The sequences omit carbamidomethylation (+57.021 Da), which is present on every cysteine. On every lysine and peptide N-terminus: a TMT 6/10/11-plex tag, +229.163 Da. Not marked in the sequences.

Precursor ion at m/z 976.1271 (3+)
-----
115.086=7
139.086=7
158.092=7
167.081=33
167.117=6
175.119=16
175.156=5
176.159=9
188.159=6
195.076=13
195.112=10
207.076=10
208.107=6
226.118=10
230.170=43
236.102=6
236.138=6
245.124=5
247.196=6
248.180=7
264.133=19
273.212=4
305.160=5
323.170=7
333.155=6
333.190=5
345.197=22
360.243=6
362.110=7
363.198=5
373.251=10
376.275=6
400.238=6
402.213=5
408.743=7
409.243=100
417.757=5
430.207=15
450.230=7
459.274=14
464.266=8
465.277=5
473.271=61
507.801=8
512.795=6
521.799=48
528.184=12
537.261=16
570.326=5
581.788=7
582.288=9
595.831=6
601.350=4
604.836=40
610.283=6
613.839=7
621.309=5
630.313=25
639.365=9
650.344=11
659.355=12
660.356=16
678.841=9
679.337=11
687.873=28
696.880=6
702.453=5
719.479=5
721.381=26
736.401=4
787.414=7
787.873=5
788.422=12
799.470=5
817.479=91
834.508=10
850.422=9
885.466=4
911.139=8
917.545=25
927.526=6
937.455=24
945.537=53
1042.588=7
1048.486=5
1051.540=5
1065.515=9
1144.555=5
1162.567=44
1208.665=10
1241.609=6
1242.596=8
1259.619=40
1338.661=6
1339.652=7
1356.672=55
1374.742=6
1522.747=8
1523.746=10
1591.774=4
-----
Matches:
1. DKDQPPS[Phospho]PS[Phospho]PPPQSEALSSTSR (0.99)
Formula: C112[13C]8H196N30[15N]2O48P2 | Calculated mass: 2925.3564 Da | Precursor error: +1.0 ppm | Matched intensity: 71% | Bond coverage: 18 of 21 | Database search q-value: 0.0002 | Protein: Vacuolar fusion protein MON1 homolog B (MON1B, Q7L1V2) | Residues the ladder does not order: S7-S9, T20-S21
Peak identities:
158.092 y1-NH3
167.117 int PP-CO
175.119 y1
195.112 int PP
226.118 int QP
230.170 whole tag
245.124 y2-NH3
323.170 int QPP
345.197 b1
362.110 int PPS[Phospho]
363.198 y3
400.238 b3-H2O^2+
409.243 b3^2+
450.230 y4
464.266 b4-H2O^2+
473.271 b4^2+
512.795 b5-H2O^2+
521.799 b5^2+
537.261 y5
570.326 b6^2+
581.788 y11^2+
582.288 y11^2+ M+1
601.350 int KDQ
604.836 b7-H3PO4^2+
610.283 int PPQSEA
621.309 y12-H2O^2+
630.313 y12^2+
650.344 y6
678.841 y13^2+
679.337 y13^2+ M+1
702.453 b2
721.381 y7
799.470 b3-H2O
817.479 b3
850.422 y8
917.545 a4
927.526 b4-H2O
937.455 y9
945.537 b4
1042.588 b5
1048.486 y10-NH3
1065.515 y10
1144.555 y11-H2O
1162.567 y11
1208.665 b7-H3PO4
1241.609 y12-H2O
1242.596 y12-NH3
1259.619 y12
1338.661 y13-H2O
1339.652 y13-NH3
1356.672 y13
1522.747 y15-H3PO4
1523.746 y15-H3PO4 M+1

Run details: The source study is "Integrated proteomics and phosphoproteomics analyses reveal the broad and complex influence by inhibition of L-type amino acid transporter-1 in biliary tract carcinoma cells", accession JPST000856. Derived from Homo sapiens. Sample details: strain: KKU-100; material: biliary tract cancer cells; extract: IMAC phosphopeptide enrichment. Protein cleavage by trypsin. MS used: Q Exactive.